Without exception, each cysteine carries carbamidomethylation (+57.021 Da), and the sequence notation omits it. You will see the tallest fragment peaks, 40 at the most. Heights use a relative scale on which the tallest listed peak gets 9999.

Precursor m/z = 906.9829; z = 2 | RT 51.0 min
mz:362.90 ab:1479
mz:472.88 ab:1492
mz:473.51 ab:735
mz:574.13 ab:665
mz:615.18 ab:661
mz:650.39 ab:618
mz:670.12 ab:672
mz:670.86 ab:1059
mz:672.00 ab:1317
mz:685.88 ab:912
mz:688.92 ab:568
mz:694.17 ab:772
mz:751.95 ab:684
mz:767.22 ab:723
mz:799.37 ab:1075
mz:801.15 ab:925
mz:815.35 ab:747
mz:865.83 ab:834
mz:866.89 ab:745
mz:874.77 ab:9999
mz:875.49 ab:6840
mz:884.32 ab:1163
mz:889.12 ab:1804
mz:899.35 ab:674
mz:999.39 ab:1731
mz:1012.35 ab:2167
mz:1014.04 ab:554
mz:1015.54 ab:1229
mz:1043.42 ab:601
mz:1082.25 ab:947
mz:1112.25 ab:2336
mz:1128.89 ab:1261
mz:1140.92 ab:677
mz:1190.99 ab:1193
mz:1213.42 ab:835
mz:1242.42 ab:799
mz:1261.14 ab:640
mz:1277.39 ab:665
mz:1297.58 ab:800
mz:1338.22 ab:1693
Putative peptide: M(+15.99)YDFLDKLVTVSLPR (good, 90%)
Modified residues: oxidation on M1
Calculated monoisotopic mass: 1811.9492 Da
Precursor mass error: +1.2 ppm
Share of listed intensity explained: 16%
Bonds covered: 7 of 14
From protein: Large ribosomal subunit protein uL5 (rplE, A0A2T5IP92)
Protein positions: 96-110
Species: Trichococcus patagoniensis
Precursor neutral mass: 1811.951 Da
Order not fixed by the main ion series: M1-Y2, F4-L5, L8-V9, V11-R15
Peak annotations: 1012.35 (y9); 672.00 (y6); 884.32 (y8); 801.15 (b6); 685.88 (b5); 1242.42 (b10); 694.17 (y12^2+); 751.95 (y13^2+)

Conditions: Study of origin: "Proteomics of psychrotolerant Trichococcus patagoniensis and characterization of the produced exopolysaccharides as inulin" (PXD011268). The sample was prepared from Trichococcus patagoniensis. Proteins were subjected to digestion with trypsin. Note that the data were acquired on LTQ Orbitrap with CID fragmentation. Low-resolution MS/MS; allow 0.5 m/z on fragment masses.